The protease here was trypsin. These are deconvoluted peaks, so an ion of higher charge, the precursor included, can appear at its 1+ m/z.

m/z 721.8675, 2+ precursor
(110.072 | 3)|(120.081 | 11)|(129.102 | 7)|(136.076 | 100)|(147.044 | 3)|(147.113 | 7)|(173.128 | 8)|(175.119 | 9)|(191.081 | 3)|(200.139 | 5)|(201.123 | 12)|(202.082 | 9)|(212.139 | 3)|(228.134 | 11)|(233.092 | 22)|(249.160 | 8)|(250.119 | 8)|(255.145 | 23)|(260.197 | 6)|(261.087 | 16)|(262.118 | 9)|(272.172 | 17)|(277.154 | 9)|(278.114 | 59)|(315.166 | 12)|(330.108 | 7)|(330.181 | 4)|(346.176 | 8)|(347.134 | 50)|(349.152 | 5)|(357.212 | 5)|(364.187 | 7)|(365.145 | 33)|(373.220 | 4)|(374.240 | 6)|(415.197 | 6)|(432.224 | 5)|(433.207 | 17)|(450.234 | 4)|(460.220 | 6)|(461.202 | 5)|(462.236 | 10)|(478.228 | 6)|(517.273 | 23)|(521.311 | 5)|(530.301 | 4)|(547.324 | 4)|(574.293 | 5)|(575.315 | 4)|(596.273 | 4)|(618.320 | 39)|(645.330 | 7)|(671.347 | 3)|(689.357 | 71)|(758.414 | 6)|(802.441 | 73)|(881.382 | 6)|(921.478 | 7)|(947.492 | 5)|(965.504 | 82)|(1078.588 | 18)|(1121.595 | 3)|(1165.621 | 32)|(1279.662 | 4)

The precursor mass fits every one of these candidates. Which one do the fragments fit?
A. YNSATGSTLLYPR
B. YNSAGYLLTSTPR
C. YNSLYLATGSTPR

C, namely YNSLYLATGSTPR. Matches among the b and y ions: 7 for A, 8 for B and 14 for C.

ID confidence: 99%
Fragment assignments: 136.076: imm Y, 173.128: SL-CO internal, 175.119: y1+, 201.123: SL internal, 202.082: NS internal, 249.160: LY-CO internal, 250.119: a2+, 255.145: y2-NH3+, 261.087: b2-NH3+, 272.172: y2+, 277.154: LY internal, 278.114: b2+, 315.166: NSL internal, 346.176: SLY-H2O internal, 347.134: b3-H2O+, 364.187: SLY internal, 365.145: b3+, 373.220: y3+, 450.234: a4+, 460.220: b4-H2O+, 461.202: b4-NH3+, 478.228: b4+, 517.273: y5+, 618.320: y6+, 671.347: y7-H2O+, 689.357: y7+, 802.441: y8+, 947.492: y9-H2O+, 965.504: y9+, 1078.588: y10+, 1165.621: y11+, 1279.662: y12+